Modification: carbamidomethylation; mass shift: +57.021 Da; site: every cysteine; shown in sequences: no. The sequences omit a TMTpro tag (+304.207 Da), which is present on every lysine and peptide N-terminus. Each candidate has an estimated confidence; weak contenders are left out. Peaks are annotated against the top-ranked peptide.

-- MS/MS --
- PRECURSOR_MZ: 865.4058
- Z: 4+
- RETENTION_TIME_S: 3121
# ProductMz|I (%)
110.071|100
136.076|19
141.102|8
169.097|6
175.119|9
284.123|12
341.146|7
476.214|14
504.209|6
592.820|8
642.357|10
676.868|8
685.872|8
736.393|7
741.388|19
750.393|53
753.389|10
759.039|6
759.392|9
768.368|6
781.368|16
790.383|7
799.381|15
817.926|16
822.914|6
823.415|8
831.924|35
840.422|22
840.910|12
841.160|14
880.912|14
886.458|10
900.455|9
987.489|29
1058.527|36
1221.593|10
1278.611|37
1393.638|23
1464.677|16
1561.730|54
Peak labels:
175.119  y1
753.389  y6
840.422  y7
987.489  y8
1058.527  y9
1221.593  y10
1278.611  y11
1393.638  y12
1464.677  y13
1561.730  y14
781.368  y14^2
799.381  b11^2
880.912  b12^2
592.820  b8-98^2
642.357  b9-98^2
685.872  b10-98^2
750.393  b11-98^2
790.383  b11-18^2
831.924  b12-98^2
900.455  b13-98^2
840.910  precursor-98^4
141.102  internal PA-28
169.097  internal PA
284.123  internal PAD
341.146  internal PADG
504.209  internal PADGY
110.071  H immonium
136.076  Y immonium
841.160  precursor-98^4 M+1
Candidate peptides:
#1 RLS(ph)TEHSSVSEYHPADGYAFSSNIYTR (0.40)
#2 RLST(ph)EHSSVSEYHPADGYAFSSNIYTR (0.20)
#3 RLSTEHS(ph)SVSEYHPADGYAFSSNIYTR (0.20)
#4 RLSTEHSS(ph)VSEYHPADGYAFSSNIYTR (0.15)
The peaks do not settle the modification site.
From protein: Epidermal growth factor receptor kinase substrate 8 (EPS8, Q12929)
Location: 474-500
Neutral mass: 3457.594 Da

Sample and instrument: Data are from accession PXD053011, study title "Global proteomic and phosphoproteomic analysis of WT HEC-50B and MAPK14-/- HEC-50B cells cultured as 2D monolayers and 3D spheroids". This sample is of Homo sapiens origin. CSK lysis, reduction/alkylation, LysC/trypsin digestion, TMTpro 16plex labelling, pooling, high pH reversed-phase fractionation, Fe-NTA phosphopeptide enrichment; nanoLC on Aurora C18, 100 min gradient, Orbitrap Exploris 480 turboTMTpro, HCD. The sample: strain: HEC-50B; material: cells; time: 12 days culture; extract: phosphopeptides (Fe-NTA enrichment); mixed conditions: wild type and MAPK14 knockout, 2D monolayer and 3D spheroid; fraction: 3. Enzyme: trypsin. The measurements used Orbitrap Exploris 480 as the mass spectrometer and HCD for fragmentation.